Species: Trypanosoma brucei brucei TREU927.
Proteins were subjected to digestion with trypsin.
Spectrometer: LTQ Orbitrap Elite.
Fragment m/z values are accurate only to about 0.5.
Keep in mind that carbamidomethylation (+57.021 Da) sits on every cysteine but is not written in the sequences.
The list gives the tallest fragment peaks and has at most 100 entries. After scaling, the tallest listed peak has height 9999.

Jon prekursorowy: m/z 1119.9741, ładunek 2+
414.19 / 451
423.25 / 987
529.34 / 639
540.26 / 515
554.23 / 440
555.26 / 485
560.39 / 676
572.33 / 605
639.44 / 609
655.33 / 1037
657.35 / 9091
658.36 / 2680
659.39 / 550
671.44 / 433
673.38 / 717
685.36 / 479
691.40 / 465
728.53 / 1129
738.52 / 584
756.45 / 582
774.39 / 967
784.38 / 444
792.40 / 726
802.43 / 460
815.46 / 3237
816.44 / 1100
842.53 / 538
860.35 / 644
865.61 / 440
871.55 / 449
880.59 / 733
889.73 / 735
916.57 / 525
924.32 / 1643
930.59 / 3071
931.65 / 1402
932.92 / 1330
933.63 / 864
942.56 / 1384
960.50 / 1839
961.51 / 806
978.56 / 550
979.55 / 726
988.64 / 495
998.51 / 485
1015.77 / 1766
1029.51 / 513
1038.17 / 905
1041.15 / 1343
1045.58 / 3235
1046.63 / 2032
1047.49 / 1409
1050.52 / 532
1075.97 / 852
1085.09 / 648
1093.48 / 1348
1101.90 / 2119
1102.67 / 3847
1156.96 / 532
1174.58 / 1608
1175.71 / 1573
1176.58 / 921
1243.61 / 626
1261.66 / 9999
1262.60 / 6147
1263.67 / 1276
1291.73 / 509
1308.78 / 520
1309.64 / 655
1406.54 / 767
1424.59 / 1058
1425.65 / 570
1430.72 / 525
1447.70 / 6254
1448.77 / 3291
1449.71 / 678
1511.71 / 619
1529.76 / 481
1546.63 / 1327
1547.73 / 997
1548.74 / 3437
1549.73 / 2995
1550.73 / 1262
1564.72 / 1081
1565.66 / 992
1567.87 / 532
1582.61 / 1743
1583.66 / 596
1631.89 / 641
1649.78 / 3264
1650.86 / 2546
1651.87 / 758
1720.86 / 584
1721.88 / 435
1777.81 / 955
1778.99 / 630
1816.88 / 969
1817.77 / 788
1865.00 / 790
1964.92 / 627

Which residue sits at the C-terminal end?
Lysine (K).

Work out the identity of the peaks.
423.25 y_3 | 560.39 y_4 | 657.35 y_5 | 728.53 y_6 | 815.46 y_7 | 930.59 y_8 | 1045.58 y_9 | 1174.58 y_10 | 1261.66 y_11 | 1447.70 y_12 | 1548.74 y_13 | 1649.78 y_14 | 1720.86 y_15 | 1777.81 y_16 | 1865.00 y_17 | 932.92 y_17^2+ | 1041.15 y_19^2+ | 691.40 b_8 | 792.40 b_9 | 978.56 b_10 | 1309.64 b_13 | 1424.59 b_14 | 1511.71 b_15 | 1582.61 b_16 | 1816.88 b_18 | 639.44 y_5-H2O | 1243.61 y_11-H2O | 1430.72 y_12-NH3 | 1631.89 y_14-H2O | 572.33 b_7-H2O | 673.38 b_8-H2O | 774.39 b_9-H2O | 960.50 b_10-H2O | 1406.54 b_14-H2O | 1564.72 b_16-H2O | 658.36 y_5 isotope | 816.44 y_7 isotope | 931.65 y_8 isotope | 961.51 b_10-H2O isotope | 1046.63 y_9 isotope | 1262.60 y_11 isotope | 1425.65 b_14 isotope | 1448.77 y_12 isotope | 1549.73 y_13 isotope | 1565.66 b_16-H2O isotope | 1583.66 b_16 isotope | 1650.86 y_14 isotope | 1721.88 y_15 isotope | 1778.99 y_16 isotope | 1817.77 b_18 isotope

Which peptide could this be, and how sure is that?
ASSESGATTWSEDDSAPHFEK 99%

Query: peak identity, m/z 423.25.
Ion y_3 is the peak at m/z 423.25: the last 3 residues (FEK), charge 1+.

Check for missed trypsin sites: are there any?
No site was missed.